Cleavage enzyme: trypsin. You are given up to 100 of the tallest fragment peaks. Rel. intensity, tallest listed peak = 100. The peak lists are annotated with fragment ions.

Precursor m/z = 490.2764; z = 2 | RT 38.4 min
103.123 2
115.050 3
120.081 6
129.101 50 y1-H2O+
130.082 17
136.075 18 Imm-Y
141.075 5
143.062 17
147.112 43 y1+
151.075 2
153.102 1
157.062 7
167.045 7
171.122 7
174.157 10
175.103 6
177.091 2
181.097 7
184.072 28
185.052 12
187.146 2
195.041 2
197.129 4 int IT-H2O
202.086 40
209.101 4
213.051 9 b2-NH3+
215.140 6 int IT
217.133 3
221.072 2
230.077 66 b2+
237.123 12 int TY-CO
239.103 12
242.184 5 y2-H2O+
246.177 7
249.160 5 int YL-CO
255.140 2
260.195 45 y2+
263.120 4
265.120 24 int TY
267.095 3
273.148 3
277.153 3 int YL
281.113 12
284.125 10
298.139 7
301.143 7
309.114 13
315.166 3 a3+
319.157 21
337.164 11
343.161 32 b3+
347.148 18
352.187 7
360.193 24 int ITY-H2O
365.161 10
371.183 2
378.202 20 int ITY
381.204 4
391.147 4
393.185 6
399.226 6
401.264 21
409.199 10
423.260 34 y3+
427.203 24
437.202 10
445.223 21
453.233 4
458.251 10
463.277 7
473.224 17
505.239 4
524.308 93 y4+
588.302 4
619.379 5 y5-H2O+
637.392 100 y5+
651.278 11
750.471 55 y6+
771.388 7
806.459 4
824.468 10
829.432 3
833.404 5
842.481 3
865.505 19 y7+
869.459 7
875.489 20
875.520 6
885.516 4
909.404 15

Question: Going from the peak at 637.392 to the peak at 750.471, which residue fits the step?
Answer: For a gap of 113.079, the match is leucine or isoleucine (L/I), with residue mass 113.084.

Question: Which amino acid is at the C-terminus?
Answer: K, lysine.

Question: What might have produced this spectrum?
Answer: NDLITYLK
Match probability: 99%

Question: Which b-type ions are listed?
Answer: b2 and b3.

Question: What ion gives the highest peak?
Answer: What appears at m/z 637.392 is y5+, namely the last 5 residues (ITYLK), charge 1+.

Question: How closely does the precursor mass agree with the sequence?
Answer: Calculation gives m/z 490.2766, hence an error of -0.4 ppm.

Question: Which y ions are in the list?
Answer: y1, y2, y3, y4, y5, y6 and y7.